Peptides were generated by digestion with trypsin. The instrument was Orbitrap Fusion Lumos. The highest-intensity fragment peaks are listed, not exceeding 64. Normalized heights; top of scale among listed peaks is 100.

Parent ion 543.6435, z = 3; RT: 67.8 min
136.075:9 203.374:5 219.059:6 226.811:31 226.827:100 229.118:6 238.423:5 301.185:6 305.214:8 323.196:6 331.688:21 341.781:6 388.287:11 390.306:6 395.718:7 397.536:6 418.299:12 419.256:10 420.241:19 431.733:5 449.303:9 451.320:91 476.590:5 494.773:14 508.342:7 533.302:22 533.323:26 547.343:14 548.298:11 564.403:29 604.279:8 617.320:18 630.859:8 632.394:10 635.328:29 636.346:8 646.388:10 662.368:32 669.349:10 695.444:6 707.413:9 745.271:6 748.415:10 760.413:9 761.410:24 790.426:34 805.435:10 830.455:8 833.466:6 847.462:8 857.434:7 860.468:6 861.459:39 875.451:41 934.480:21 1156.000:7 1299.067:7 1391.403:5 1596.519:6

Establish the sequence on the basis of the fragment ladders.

Precursor m/z 543.6435, charge 3+, neutral mass 1627.909 Da.

y ions: C-terminus first, starting mass water plus a proton (19.018):
y1 451.320: +432.302 = K(+304.21)
y2 564.403: +113.083 = L/I
y3 695.444: +131.041 = M
Subtract the last y ion from the whole peptide (MH+): 933.47 = an open gap

For the b series, read from the N-terminus and start from a proton (1.007):
b1 420.241: +419.234 = tentatively D, after taking off the terminal +304.21
b ion 548.298: +128.057 = possibly Q, or A + G
b ion 635.328: +87.030 = S
b ion 748.415: +113.087 = L/I
b ion 805.435: +57.020 = G
b ion 934.480: +129.045 = E
Taking water and the last b ion from MH+ leaves 676.43 = an open gap

Sequence with mass gaps: [gap 419.234][gap 128.057]SLGEMLK[+304.2071]. L = Leu or Ile.

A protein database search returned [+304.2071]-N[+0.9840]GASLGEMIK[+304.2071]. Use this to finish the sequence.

Gap 419.234 -> [+304.2071]-N[+0.9840] (419.234)
Gap 128.057 -> GA (128.059)
Total: 1627.910 Da calculated, 1627.909 Da from the precursor.

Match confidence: firm, 98%
What each peak is: 305.214 -> intact tag, 420.241 -> b1, 451.320 -> y1, 548.298 -> b3, 564.403 -> y2, 617.320 -> b4-H2O, 635.328 -> b4, 695.444 -> y3, 748.415 -> b5, 805.435 -> b6, 934.480 -> b7